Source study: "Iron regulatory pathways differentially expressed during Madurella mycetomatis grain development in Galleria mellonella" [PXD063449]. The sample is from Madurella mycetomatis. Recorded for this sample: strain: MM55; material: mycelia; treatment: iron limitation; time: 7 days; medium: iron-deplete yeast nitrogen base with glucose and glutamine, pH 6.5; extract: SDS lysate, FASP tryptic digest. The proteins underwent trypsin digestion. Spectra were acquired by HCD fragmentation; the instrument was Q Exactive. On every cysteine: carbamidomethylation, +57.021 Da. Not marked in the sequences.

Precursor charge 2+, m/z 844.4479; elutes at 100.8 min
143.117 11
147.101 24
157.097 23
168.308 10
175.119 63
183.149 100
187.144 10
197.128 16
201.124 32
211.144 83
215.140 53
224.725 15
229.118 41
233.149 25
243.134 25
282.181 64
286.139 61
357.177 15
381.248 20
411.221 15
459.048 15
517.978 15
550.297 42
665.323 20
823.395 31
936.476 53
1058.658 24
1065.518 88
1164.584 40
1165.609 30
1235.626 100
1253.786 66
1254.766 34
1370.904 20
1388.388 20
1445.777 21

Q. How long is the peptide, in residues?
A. Number of residues: 15.

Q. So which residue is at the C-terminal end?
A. It is arginine (R).

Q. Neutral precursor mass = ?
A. In daltons, 1686.881, from (m/z − 1.00728) × 2.

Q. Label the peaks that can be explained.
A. 175.119 = y(1), 183.149 = IP-CO internal, 201.124 = VE-CO internal, 211.144 = IP internal, 215.140 = a(2), 229.118 = VE internal, 243.134 = b(2), 282.181 = PIA internal, 381.248 = PIAV internal, 550.297 = y(4), 665.323 = y(5), 823.395 = y(7), 936.476 = y(8), 1065.518 = y(9), 1164.584 = y(10), 1235.626 = y(11)

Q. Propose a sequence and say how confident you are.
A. EIPIAVELASDFLDR
Reliability: 0.99
Competing matches: none

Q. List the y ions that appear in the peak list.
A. y1, y4, y5, y7, y8, y9, y10 and y11.

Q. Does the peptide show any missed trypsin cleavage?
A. None were missed.

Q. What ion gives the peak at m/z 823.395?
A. m/z 823.395 is due to y(7), that is, the last 7 residues (ASDFLDR), charge 1+.